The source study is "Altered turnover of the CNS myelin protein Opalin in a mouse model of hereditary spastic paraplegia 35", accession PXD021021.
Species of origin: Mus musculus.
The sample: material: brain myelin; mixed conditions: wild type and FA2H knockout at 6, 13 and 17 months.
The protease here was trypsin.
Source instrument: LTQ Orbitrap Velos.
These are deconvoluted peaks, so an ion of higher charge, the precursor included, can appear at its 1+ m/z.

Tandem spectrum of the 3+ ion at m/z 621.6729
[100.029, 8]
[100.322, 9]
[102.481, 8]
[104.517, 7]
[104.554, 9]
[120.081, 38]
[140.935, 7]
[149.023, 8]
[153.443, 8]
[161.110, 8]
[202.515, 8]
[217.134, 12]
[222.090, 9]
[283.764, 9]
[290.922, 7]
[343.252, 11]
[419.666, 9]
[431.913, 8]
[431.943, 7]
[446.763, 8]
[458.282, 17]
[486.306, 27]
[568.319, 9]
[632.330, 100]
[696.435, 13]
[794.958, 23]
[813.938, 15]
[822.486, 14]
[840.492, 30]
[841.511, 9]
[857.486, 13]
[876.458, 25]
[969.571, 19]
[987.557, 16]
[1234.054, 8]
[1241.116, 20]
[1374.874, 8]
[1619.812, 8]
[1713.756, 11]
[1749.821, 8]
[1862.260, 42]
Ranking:
- [TMT6plex]-LDC[Propionamide]PFFGSPIPTLR - 99%
Modified residues: a TMT 6/10/11-plex tag on the N-terminus and propionamide on C3
Theoretical neutral mass: 1861.9963 Da
Precursor error: +0.3 ppm
Share of listed intensity explained: 49%
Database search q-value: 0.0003
Protein match: Neurofascin (Nfasc, Q810U3)
Taxon: Mus musculus
Assignments: 486.31 [y4]; 696.44 [y6]; 840.49 [y8]; 987.56 [y9]; 343.25 [b1]; 458.28 [b2]; 632.33 [b3]; 876.46 [b5]; 822.49 [y8-18]; 969.57 [y9-18]; 120.08 [imm F]